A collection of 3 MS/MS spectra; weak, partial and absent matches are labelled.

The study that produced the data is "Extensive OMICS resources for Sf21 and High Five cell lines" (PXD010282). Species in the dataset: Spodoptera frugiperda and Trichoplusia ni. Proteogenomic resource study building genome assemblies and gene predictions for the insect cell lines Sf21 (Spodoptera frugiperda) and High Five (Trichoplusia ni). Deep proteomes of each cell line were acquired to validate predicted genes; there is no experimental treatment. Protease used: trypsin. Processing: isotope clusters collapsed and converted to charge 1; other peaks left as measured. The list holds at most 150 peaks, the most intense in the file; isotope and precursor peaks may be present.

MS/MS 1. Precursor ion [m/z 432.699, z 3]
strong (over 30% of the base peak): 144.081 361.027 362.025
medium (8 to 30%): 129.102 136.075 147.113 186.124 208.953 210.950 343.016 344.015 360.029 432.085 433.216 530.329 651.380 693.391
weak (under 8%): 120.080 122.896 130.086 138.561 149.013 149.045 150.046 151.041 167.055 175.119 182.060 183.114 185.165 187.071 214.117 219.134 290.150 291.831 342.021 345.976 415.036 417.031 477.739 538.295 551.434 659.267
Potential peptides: unknown

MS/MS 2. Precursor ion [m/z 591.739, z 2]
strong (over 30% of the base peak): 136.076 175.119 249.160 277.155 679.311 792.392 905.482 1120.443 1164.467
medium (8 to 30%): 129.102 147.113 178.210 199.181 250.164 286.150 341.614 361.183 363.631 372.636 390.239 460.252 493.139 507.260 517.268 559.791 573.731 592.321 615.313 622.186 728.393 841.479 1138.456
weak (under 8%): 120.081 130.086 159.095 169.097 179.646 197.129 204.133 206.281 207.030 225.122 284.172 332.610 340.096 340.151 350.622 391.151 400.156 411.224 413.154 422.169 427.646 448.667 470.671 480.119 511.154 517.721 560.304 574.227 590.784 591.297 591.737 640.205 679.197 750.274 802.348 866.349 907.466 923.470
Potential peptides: none found

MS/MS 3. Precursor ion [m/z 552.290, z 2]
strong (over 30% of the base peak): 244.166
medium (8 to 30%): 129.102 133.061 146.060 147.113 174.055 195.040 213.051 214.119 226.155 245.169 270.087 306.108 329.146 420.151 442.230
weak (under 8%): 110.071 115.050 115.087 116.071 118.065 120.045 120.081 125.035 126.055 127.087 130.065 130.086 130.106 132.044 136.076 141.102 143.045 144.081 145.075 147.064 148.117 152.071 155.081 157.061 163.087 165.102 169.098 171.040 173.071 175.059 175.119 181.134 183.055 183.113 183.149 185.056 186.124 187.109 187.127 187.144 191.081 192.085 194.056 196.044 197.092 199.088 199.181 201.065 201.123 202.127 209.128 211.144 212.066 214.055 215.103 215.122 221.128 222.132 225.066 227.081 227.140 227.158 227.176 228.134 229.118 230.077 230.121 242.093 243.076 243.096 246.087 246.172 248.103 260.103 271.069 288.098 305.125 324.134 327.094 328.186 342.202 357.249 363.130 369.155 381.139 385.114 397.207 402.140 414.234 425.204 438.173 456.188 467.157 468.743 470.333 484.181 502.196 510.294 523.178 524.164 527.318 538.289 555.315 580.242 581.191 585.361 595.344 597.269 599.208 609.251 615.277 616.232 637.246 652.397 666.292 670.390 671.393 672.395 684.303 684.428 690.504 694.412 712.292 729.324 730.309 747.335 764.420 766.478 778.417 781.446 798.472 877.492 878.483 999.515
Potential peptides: unknown